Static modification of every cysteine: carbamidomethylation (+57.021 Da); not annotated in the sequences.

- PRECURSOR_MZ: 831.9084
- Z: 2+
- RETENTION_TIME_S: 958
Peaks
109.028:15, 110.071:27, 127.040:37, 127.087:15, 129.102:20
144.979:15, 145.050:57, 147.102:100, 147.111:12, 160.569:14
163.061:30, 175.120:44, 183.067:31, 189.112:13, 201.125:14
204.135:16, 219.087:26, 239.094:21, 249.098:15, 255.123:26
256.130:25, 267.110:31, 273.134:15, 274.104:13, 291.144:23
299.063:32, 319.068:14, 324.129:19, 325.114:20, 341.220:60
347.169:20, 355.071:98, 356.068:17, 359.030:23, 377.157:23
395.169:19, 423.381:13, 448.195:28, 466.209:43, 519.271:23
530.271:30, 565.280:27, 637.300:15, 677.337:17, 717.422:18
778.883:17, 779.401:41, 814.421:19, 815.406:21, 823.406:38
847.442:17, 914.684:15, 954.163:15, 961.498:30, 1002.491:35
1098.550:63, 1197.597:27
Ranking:
1. EHGAAVHNVAFSPNGR, probability 99%
Modifications: none
Molecular formula: C71H107N25O22
Intensity explained: 32%
Source protein: Nephrocystin 3-like N-terminal domain-containing protein (CHLRE_01g039500v5, A0A2K3E799)
Location: 1363-1378
Taxon: Chlamydomonas reinhardtii
Order taken from the database: E1-H2, V9-A10, S12-G15
Peak annotations:
  175.120 y1 +R
  530.271 y5
  677.337 y6 +F
  847.442 y8 +VA
  961.498 y9 +N
  1098.550 y10 +H
  1197.597 y11 +V
  267.110 b2 +EH
  324.129 b3 +G
  395.169 b4 +A
  466.209 b5 +A
  565.280 b6 +V
  249.098 b2-18
  377.157 b4-18
  448.195 b5-18
  823.406 precursor-17^2
  110.071 H immonium

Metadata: Organism: Chlamydomonas reinhardtii. Cilia isolated by pH shock deciliation and sucrose gradient; RIPA lysis, acetone precipitation, reduction/alkylation, trypsin digestion in SDC; nano-LC C18 (EASY-nLC1200) on Q Exactive HF-X, DDA top 20 HCD; label-free quantification. The proteins had been digested by trypsin. The technique used to fragment the peptides was HCD.